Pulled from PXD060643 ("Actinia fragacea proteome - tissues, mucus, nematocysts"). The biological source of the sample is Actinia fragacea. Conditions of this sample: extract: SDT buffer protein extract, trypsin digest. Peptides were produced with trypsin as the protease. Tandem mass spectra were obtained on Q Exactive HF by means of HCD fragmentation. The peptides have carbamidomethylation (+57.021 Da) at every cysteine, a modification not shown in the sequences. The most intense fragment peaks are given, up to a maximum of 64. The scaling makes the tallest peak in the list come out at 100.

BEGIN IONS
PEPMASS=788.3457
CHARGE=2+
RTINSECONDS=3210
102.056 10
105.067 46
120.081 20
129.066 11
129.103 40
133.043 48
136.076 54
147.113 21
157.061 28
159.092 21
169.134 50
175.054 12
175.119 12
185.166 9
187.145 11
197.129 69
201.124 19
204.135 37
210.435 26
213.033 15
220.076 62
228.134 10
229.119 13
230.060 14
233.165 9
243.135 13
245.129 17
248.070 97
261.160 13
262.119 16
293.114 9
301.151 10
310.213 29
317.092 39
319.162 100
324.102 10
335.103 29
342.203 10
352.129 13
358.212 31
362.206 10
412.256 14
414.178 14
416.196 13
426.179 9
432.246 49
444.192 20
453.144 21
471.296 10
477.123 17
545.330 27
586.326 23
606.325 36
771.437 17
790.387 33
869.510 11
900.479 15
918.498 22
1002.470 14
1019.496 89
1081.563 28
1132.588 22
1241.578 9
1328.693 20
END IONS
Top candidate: CSSCYEPFLLN(deam)GK (99%)
Precursor error: +1.5 ppm | Explained intensity: 56% | Precursor neutral mass: 1574.677 Da
Peak labels: y3 319.162 | b2 248.070 | a2 220.076 | immonium Y 136.076 | y4 432.246 | a1 133.043 | y1-H2O 129.103 | b3-H2O 317.092 | y2 204.135 | PFL internal 358.212 | b3 335.103 | y9 1081.563 | y5 545.330 | PFLLN(deam) internal 586.326 | y8 918.498 | y1 147.113 | CYE internal 453.144 | immonium F 120.081 | LN(deam)-CO internal 201.124 | PF internal 245.129 | b4-H2O 477.123 | y8-H2O 900.479 | b2-H2O 230.060 | LN(deam) internal 229.119 | FL internal 261.160 | LLN(deam) internal 342.203 | CY internal 324.102 | y3-H2O 301.151 | immonium E 102.056 | PFLL internal 471.296 | FL-CO internal 233.165 | YE internal 293.114